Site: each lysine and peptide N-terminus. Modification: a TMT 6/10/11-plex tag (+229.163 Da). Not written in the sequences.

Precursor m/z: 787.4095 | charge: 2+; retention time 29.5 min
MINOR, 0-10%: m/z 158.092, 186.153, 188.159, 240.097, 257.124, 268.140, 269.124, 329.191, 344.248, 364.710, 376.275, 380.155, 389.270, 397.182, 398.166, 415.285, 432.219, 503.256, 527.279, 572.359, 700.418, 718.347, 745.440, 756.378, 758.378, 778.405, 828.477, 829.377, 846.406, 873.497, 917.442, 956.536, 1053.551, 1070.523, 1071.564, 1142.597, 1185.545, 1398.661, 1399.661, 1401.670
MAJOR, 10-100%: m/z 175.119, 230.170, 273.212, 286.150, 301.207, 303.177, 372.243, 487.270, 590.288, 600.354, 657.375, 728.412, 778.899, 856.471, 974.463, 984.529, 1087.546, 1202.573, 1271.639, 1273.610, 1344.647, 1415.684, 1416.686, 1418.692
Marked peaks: 175.119 is y1 +R, 303.177 is y2 +Q, 432.219 is y3 +E, 503.256 is y4 +A, 590.288 is y5 +S, 718.347 is y6 +Q, 846.406 is y7 +Q, 917.442 is y8 +A, 974.463 is y9 +G, 1087.546 is y10 +L, 1202.573 is y11 +D, 1273.610 is y12 +A, 301.207 is b1 +A, 372.243 is b2 +A, 487.270 is b3 +D, 600.354 is b4 +L, 657.375 is b5 +G, 728.412 is b6 +A, 856.471 is b7 +Q, 984.529 is b8 +Q, 1071.564 is b9 +S, 1142.597 is b10 +A, 1271.639 is b11 +E, 158.092 is y1-NH3, 286.150 is y2-NH3, 829.377 is y7-NH3, 1070.523 is y10-NH3, 1185.545 is y11-NH3, 1053.551 is b9-H2O, 273.212 is a1, 344.248 is a2, 572.359 is a4, 700.418 is a6, 828.477 is a7, 956.536 is a8, 778.405 is precursor-H2O^2+, 778.899 is precursor-NH3^2+, 257.124 is internal QQ, 230.170 is intact tag
Call: AADLGAQQSAEQR (99%)
Modified residues: only the fixed ones; Molecular formula: C61[13C]4H109N20[15N]O24; Precursor error: -0.9 ppm; Explained intensity: 75%; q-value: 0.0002; Protein match: CAP, isoform AC (CAP, A0A6M3QH40); Taxon: Drosophila melanogaster; Observed mass: 1572.804 Da

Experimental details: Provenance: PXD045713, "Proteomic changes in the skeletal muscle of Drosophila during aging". organism=Drosophila melanogaster. The digest was prepared with trypsin. Run on Orbitrap Fusion, fragmented with HCD.